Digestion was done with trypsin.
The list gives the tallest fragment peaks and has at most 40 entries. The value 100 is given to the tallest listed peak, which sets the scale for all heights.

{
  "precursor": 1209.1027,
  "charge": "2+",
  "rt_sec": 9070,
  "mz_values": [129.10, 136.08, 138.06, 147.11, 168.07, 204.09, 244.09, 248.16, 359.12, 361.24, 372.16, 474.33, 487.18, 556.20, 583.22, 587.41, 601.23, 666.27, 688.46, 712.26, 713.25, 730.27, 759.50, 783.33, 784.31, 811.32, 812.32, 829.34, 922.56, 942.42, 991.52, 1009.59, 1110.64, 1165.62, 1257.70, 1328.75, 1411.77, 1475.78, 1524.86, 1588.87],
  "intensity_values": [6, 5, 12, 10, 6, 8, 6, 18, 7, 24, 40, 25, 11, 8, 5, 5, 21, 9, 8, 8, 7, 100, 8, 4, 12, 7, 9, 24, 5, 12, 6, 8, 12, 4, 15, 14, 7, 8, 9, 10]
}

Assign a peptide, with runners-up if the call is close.
[Gln->pyro-Glu]-QLM[Oxidation]DNEVLM[Oxidation]AFTSYATIILTK
P(correct): 99%
Runners-up: none in contention

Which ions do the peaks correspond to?
129.10 = y1-H2O, 136.08 = immonium Y, 147.11 = y1, 244.09 = int. NE, 248.16 = y2, 359.12 = int. DNE, 361.24 = y3, 372.16 = b3, 474.33 = y4, 487.18 = b4, 583.22 = b5-H2O, 587.41 = y5, 601.23 = b5, 666.27 = b6-CH4SO, 688.46 = y6, 712.26 = b6-H2O, 713.25 = b6-NH3, 730.27 = b6, 759.50 = y7, 811.32 = b7-H2O, 812.32 = b7-NH3, 829.34 = b7, 922.56 = y8, 942.42 = b8, 1009.59 = y9, 1110.64 = y10, 1257.70 = y11, 1328.75 = y12, 1411.77 = y13-CH4SO, 1475.78 = y13, 1524.86 = y14-CH4SO, 1588.87 = y14

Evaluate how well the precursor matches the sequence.
Against the calculated m/z of 1209.1026, the error is +0.1 ppm.